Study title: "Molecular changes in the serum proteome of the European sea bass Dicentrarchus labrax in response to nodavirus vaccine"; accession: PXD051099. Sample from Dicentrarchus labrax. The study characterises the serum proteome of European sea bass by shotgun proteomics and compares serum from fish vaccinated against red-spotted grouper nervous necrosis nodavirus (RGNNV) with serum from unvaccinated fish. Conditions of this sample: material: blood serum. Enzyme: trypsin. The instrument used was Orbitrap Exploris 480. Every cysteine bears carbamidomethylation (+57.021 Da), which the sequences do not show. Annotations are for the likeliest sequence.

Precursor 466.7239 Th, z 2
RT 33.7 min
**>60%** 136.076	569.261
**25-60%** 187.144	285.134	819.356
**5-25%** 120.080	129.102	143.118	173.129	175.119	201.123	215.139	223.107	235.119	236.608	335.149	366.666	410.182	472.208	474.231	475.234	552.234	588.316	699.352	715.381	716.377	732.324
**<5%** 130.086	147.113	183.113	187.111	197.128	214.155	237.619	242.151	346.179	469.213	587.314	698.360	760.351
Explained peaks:
136.076 → imm(Y)
173.129 → a2
175.119 → y1
183.113 → b2-H2O
201.123 → b2
235.119 → internal PH
285.134 → y4++
335.149 → y2
346.179 → b3-H2O
366.666 → y5++
410.182 → y6++
472.208 → y3
552.234 → y4-NH3
569.261 → y4
732.324 → y5
819.356 → y6
Top hit: LSYPHCR
Match probability: 99%
Mass error: -0.2 ppm
Share of listed intensity explained: 69%
Peptide ends: one end was not made by the enzyme